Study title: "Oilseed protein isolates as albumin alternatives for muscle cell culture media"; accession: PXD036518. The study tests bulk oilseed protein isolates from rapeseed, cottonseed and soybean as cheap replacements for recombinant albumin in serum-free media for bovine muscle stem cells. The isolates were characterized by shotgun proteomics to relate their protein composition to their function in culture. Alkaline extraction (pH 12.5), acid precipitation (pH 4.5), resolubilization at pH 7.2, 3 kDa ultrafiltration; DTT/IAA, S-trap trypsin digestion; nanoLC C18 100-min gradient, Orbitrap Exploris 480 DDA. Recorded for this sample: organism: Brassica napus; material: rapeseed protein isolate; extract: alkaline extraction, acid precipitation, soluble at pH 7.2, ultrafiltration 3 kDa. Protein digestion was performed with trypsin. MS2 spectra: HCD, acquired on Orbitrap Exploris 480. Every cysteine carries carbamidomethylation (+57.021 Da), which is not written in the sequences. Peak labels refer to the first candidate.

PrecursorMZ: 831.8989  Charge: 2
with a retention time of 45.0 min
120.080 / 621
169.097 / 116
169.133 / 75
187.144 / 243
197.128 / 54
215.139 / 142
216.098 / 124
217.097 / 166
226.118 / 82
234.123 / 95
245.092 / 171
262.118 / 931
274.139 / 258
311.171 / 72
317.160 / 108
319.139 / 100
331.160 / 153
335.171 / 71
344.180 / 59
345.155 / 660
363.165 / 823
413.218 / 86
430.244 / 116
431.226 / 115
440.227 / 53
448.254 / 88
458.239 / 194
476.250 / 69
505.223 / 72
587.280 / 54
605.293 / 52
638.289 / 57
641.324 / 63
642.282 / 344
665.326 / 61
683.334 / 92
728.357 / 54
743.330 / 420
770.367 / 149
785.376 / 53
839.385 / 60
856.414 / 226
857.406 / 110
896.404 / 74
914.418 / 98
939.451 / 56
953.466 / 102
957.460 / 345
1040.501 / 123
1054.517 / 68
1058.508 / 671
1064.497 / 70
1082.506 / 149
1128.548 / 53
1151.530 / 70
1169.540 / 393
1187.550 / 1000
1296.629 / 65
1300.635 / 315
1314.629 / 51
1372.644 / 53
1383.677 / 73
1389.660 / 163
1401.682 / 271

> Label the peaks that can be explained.
immonium F = 120.080; int. PA = 169.097; int. TI-CO = 187.144; int. TI-H2O = 197.128; int. TI = 215.139; int. NT = 216.098; int. GPA = 226.118; a2 = 234.123; b2-NH3 = 245.092; b2 = 262.118; y3 = 274.139; y4 = 331.160; a3 = 335.171; int. TIE = 344.180; b3-H2O = 345.155; b3 = 363.165; a4 = 448.254; b4-H2O = 458.239; b4 = 476.250; y6 = 505.223; b5-H2O = 587.280; b5 = 605.293; y7 = 642.282; y8 = 743.330; b15-H2O++ = 770.367; y9 = 856.414; y10-H2O = 939.451; y10 = 957.460; y11-H2O = 1040.501; y11 = 1058.508; y12-H2O = 1169.540; y12 = 1187.550; y13 = 1300.635; b12-H2O = 1314.629; b13-NH3 = 1372.644; y14-H2O = 1383.677; b13 = 1389.660; y14 = 1401.682

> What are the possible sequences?
1) FNTIETTLTHSSGPAS: 99%